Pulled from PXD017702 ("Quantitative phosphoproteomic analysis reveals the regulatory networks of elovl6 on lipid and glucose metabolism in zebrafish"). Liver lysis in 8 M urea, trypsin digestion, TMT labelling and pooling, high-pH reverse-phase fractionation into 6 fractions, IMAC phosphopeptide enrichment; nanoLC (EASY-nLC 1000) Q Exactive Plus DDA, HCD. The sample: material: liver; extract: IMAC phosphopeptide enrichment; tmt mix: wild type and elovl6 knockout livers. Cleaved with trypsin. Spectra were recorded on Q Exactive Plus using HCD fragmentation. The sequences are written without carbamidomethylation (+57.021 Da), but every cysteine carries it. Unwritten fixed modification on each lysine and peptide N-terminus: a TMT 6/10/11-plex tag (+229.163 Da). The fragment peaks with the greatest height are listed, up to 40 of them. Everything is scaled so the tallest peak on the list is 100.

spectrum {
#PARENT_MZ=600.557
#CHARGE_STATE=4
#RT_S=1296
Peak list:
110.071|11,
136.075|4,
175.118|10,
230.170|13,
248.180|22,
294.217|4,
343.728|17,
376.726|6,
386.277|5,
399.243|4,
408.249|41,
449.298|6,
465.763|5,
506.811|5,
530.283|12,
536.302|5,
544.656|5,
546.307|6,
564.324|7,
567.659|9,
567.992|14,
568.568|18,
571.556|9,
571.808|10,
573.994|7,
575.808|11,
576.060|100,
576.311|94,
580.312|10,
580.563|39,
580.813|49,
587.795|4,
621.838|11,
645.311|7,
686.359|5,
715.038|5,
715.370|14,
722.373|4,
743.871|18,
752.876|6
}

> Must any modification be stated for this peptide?
Yes, list phosphorylation on S5.

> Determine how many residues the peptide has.
15 residues long.

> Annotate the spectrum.
y1 +R (175.118); y4 2+ +GPK (343.728); y5 2+ +E (408.249); y6 2+ +D (465.763); y7 2+ +E (530.283); y8 2+ +D (587.795); y9 2+ +D (645.311); b1 2+ +K (294.217); b3 2+ +AL (386.277); y5-H2O 2+ (399.243); b5-H3PO4 2+ (449.298); b6-H3PO4 2+ (506.811); b7-H3PO4 2+ (564.324); b8-H3PO4 2+ (621.838); b9-H3PO4 2+ (686.359); b10-H3PO4 2+ (743.871); precursor-H3PO4 4+ (576.060); intact tag (230.170); precursor-H3PO4 4+ isotope (576.311)

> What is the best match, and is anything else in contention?
KALGS(ph)DDDEDEGPKR (confident, 99%)

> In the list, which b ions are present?
b1 and b3.